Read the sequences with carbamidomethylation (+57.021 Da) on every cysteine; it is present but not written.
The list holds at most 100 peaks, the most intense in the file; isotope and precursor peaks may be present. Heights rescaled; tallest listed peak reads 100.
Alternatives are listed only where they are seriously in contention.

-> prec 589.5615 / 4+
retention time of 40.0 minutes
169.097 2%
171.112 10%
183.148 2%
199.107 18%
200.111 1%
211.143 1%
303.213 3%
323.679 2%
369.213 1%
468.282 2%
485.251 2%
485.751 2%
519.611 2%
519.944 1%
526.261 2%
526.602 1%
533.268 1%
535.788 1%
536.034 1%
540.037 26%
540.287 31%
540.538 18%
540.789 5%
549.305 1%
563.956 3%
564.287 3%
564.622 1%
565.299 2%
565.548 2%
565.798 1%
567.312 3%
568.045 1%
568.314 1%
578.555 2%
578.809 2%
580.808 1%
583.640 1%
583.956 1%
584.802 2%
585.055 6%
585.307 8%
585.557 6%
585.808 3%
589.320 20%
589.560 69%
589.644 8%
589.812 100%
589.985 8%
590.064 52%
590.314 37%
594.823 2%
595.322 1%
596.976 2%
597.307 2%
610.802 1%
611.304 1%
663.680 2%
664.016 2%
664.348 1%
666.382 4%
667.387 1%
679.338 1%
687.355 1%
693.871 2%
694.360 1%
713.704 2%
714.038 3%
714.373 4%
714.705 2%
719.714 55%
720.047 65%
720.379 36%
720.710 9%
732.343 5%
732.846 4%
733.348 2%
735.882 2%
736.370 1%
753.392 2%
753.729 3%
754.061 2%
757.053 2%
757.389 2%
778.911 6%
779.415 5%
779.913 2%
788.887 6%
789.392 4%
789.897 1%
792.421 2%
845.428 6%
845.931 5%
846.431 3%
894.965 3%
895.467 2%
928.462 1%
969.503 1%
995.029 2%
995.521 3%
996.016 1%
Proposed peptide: PTPASLVILNEHNPPEIDDKR [secure]
Elemental formula: C103H167N29O34; Calculated mass: 2354.2230 Da; Mass error: -2.6 ppm; Matched intensity: 87%; Neutral mass: 2354.217 Da
Peak labels:
precursor^4 M+1: 589.812
precursor^4: 589.560
y_19^3 M+1: 720.047
y_19^3: 719.714
precursor^4 M+2: 590.064
precursor^4 M+3: 590.314
y_19^3 M+2: 720.379
y_19^4 M+1: 540.287
y_19^4: 540.037
b_2: 199.107
y_19^4 M+2: 540.538
a_2: 171.112
y_19^3 M+3: 720.710
precursor-NH3^4: 585.307
y_14^2: 845.428
y_13^2: 788.887
precursor-NH3^4 M+1: 585.557
precursor-H2O^4: 585.055
y_12^2: 732.343
y_19^4 M+3: 540.789
y_14^2 M+1: 845.931
y_13^2 M+1: 789.392
y_12^2 M+1: 732.846
b_7: 666.382
precursor-NH3^4 M+2: 585.808
y_20^3 M+1: 753.729
y_2: 303.213
y_14^3: 563.956
b_6: 567.312
y_14^2 M+2: 846.431
y_15^2: 894.965
y_14^3 M+1: 564.287
y_5^2: 323.679
y_20^3: 753.392
y_15^2 M+1: 895.467
y_17^2: 995.029
y_8^2: 485.251
y_20^4: 565.299
y_17^3 M+1: 664.016
y_12^2 M+2: 733.348
y_20^4 M+1: 565.548
y_17^3: 663.680
y_20^3 M+2: 754.061
internal PA: 169.097
y_8^2 M+1: 485.751
b_13^2: 693.871
y_15^3: 596.976
internal PASLV: 468.282
y_13^3: 526.261
y_15^3 M+1: 597.307
y_10^2: 610.802
y_4: 533.268
y_13^2 M+2: 789.897
y_17^3 M+2: 664.348
b_6 M+1: 568.314
b_6-H2O: 549.305
b_2 M+1: 200.111
internal PASL: 369.213
y_8: 969.503
y_18^3: 687.355
y_20^4 M+2: 565.798
y_10^2 M+1: 611.304
b_7 M+1: 667.387
y_14^3 M+2: 564.622

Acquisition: Recorded for this sample: run type: standard. Dissociation method: HCD. These are synthetic peptides, not a digest.